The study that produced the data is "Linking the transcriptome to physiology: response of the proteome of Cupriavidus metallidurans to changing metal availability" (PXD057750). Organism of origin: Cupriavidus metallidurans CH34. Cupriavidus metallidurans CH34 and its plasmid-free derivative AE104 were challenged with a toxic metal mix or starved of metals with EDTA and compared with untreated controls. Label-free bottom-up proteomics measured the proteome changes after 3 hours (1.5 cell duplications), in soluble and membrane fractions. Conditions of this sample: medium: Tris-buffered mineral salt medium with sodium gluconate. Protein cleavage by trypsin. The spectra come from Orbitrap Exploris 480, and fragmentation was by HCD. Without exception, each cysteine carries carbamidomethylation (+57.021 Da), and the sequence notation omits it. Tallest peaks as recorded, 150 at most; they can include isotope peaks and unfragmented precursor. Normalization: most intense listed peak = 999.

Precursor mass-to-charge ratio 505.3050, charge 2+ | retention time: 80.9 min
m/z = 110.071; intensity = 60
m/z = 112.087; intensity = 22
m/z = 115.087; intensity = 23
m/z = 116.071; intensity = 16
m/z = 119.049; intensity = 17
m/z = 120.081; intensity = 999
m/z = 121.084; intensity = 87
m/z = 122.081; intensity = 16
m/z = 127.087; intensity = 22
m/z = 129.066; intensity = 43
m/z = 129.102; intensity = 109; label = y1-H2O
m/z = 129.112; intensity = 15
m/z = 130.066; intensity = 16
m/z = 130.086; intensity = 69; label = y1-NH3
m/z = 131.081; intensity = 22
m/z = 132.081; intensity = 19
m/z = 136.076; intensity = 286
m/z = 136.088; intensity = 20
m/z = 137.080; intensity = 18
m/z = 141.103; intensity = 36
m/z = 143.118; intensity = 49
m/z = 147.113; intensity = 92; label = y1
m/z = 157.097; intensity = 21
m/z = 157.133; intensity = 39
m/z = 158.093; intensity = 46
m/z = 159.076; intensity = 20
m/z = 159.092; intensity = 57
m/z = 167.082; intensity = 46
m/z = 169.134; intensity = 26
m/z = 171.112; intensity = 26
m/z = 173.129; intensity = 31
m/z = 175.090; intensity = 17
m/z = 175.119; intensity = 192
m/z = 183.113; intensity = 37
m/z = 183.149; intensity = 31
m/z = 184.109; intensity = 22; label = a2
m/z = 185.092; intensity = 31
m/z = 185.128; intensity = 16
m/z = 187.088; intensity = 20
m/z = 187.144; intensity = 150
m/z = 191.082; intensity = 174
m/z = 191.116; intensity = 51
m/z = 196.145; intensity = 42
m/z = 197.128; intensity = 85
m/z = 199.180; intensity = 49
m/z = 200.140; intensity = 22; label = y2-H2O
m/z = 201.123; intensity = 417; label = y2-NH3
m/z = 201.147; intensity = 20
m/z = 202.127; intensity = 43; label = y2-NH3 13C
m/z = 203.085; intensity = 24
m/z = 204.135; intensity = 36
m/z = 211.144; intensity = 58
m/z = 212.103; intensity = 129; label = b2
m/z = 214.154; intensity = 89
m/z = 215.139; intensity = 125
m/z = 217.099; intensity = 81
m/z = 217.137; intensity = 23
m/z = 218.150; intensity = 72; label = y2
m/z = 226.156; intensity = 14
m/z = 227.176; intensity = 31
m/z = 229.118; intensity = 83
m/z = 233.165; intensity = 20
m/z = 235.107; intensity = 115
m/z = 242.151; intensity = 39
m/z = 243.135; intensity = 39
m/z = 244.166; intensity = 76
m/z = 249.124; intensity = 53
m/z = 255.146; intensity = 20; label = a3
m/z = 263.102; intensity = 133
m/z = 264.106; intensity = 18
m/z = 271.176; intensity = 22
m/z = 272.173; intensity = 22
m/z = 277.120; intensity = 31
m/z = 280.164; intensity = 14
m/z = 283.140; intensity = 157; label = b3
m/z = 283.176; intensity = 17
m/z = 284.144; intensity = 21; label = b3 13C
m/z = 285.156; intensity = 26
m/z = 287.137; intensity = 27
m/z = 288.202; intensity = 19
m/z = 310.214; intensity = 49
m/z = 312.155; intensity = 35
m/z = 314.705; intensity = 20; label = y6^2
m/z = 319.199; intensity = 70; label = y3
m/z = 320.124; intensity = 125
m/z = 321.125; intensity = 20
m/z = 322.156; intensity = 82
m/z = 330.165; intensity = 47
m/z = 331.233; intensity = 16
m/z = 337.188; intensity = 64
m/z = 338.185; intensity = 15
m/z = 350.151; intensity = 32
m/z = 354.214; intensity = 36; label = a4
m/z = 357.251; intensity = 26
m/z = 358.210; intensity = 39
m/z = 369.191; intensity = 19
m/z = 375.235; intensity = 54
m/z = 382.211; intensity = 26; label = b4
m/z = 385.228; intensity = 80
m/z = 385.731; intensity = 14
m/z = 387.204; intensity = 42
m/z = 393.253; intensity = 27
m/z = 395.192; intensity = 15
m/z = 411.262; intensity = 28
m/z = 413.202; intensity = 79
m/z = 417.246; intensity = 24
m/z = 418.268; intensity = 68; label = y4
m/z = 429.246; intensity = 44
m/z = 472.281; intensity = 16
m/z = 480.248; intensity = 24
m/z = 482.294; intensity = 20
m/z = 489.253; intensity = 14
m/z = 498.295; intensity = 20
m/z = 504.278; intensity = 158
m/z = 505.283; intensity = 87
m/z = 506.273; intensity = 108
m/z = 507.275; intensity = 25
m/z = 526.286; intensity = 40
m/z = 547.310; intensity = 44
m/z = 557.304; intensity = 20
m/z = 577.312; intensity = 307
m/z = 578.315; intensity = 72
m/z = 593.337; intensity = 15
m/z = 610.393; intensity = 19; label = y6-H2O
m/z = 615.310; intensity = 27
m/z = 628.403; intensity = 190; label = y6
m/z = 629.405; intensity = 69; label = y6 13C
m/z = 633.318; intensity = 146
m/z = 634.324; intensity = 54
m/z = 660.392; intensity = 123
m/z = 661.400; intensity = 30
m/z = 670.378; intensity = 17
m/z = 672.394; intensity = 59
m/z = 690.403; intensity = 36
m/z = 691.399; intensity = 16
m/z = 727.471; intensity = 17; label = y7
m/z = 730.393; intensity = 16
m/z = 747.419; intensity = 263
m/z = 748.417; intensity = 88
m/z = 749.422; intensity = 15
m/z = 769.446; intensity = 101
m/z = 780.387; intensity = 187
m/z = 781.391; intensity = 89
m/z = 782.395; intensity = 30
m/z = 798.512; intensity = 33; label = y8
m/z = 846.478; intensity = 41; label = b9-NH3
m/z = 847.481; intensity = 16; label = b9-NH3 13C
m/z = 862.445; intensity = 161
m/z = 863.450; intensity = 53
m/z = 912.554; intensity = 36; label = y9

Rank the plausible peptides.
PNAVPLVTAK, almost certain, 99%

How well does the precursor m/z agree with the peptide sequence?
The m/z should be 505.3057 in theory, so the error is -1.3 ppm.